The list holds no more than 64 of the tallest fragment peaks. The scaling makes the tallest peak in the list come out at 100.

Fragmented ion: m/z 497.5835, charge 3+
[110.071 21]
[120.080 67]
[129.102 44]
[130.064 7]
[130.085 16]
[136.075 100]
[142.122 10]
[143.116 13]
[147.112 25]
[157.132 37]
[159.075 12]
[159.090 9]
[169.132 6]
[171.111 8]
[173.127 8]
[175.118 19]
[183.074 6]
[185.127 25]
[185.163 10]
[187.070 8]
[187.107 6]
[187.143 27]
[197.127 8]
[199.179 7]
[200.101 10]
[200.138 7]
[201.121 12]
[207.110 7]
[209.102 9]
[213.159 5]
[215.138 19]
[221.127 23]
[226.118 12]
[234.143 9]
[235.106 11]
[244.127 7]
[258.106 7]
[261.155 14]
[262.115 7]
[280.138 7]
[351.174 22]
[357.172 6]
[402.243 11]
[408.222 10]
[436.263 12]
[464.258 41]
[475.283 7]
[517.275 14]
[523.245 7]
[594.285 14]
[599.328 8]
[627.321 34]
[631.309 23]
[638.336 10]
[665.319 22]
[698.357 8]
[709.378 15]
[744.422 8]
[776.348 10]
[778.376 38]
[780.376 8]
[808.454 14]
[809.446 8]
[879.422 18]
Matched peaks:
* 110.071 = H immonium
* 120.080 = F immonium
* 129.102 = y1-18
* 130.085 = y1-17
* 136.075 = Y immonium
* 147.112 = y1
* 157.132 = int. AL-28
* 159.075 = int. AD-28
* 185.127 = int. AL
* 187.070 = int. AD
* 200.101 = int. AQ
* 207.110 = int. YA-28
* 209.102 = b2
* 235.106 = int. YA
* 244.127 = y2-17
* 258.106 = int. AAD
* 261.155 = y2
* 262.115 = int. FN
* 280.138 = b3
* 351.174 = b4
* 408.222 = y3
* 436.263 = a5
* 464.258 = b5
* 523.245 = y4
* 594.285 = y5
* 599.328 = a6
* 627.321 = b6
* 665.319 = y6
* 698.357 = b7
* 776.348 = y7-17
Candidate peptides:
- HAAALYAQAADFNK, 0.99
Formula: C67H99N19O20; Calculated mass: 1489.7314 Da; Bonds covered: 12 of 13; Residues the ladder does not order: H1-A2

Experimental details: Sample conditions: organism: bacterioplankton community (unclassified bacteria); material: seawater, 0.2-3 µm filter fraction (free-living bacteria); setting: coastal North Sea, 1 m depth, spring phytoplankton bloom; time: sampling day 7; time of day: 9 pm (late); fraction: gel slice 19. The digesting enzyme was trypsin. Spectra were recorded on Q Exactive using HCD fragmentation.